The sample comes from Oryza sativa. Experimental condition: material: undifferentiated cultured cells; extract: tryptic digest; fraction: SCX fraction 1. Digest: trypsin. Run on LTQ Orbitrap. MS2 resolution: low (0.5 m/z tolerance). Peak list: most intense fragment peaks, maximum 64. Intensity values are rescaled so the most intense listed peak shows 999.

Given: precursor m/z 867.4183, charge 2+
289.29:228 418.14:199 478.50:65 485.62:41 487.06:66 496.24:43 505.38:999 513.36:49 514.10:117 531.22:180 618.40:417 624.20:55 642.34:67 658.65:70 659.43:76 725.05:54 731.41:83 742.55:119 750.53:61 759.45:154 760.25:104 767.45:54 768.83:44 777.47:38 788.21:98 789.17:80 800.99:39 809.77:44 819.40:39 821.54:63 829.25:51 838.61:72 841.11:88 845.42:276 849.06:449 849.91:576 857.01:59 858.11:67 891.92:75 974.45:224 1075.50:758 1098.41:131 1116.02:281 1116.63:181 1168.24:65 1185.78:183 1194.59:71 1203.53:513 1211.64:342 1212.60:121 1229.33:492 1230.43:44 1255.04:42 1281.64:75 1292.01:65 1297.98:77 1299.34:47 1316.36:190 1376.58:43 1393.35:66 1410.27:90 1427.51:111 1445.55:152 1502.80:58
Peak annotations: y(3) = 289.29 | y(5) = 505.38 | y(6) = 618.40 | y(7) = 731.41 | y(8) = 845.42 | y(9) = 974.45 | y(10) = 1075.50 | y(11) = 1203.53 | y(14) 2+ = 759.45 | y(15) 2+ = 809.77 | b(5) = 531.22 | b(10) = 1116.63 | b(11) = 1229.33 | b(13) = 1445.55 | b(14) = 1502.80 | y(5)-H2O = 487.06 | b(5)-H2O = 513.36 | b(5)-NH3 = 514.10 | b(6)-NH3 = 642.34 | b(10)-H2O = 1098.41 | b(11)-H2O = 1211.64 | b(13)-H2O = 1427.51 | b(4) or y(4) = 418.14 | b(12) or y(12) = 1316.36 | b(11) M+1 = 1230.43
Proposed peptide: DTSNLQTENIISEGGR
Estimated confidence: firm, 99%
Alternatives: none in contention
PTMs: none | Monoisotopic mass: 1732.8228 Da | Mass error: -0.4 ppm | Share of listed intensity explained: 61% | Bond coverage: 11 of 15 | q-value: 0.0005 | Protein: Os02g0480900 protein (P0519B12.23-1, Q0E174) | Residues: 376-391 | Species: Oryza sativa | Neutral mass: 1732.822 Da